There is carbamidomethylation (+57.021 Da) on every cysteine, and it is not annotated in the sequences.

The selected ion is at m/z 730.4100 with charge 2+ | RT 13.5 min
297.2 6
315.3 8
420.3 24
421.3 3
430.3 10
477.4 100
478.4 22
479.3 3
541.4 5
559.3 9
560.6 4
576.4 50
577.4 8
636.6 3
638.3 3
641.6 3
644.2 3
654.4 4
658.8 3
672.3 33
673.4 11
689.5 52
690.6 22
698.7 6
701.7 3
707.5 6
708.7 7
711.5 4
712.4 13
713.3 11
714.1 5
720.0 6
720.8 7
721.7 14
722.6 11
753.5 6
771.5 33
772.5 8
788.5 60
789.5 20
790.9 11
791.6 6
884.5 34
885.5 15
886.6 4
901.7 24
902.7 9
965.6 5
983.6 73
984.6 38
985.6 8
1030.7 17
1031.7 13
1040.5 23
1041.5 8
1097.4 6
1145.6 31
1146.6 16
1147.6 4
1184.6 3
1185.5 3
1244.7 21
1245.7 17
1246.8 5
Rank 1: SKVDEIVLVGGSTR (prob. 99%)
Precursor mass error: +0.8 ppm
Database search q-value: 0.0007
Protein match: non-chaperonin molecular chaperone ATPase (LEL_01216, A0A168KGV0)
Measured neutral mass: 1458.805 Da
Order taken from the database: S1-K2, G11-S12, T13-R14
Explained peaks:
m/z 297.2: b3-H2O+
m/z 315.3: b3+
m/z 420.3: y4+
m/z 421.3: y4+ 13C
m/z 430.3: b4+
m/z 477.4: y5+
m/z 478.4: y5+ 13C
m/z 541.4: b5-H2O+
m/z 559.3: b5+
m/z 576.4: y6+
m/z 577.4: y6+ 13C
m/z 654.4: b6-H2O+
m/z 672.3: b6+
m/z 673.4: b6+ 13C
m/z 689.5: y7+
m/z 690.6: y7+ 13C
m/z 721.7: precursor-H2O++
m/z 753.5: b7-H2O+
m/z 771.5: b7+
m/z 772.5: b7+ 13C
m/z 788.5: y8+
m/z 789.5: y8+ 13C
m/z 884.5: b8+
m/z 885.5: b8+ 13C
m/z 901.7: y9+
m/z 902.7: y9+ 13C
m/z 965.6: b9-H2O+
m/z 983.6: b9+
m/z 984.6: b9+ 13C
m/z 1030.7: y10+
m/z 1031.7: y10+ 13C
m/z 1040.5: b10+
m/z 1041.5: b10+ 13C
m/z 1145.6: y11+
m/z 1146.6: y11+ 13C
m/z 1184.6: b12+
m/z 1244.7: y12+
m/z 1245.7: y12+ 13C

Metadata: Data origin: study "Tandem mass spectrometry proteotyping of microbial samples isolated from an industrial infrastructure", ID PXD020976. enzyme=trypsin. Tandem mass spectra were obtained on LTQ Orbitrap. Fragment masses are of low resolution, good to about 0.5 m/z.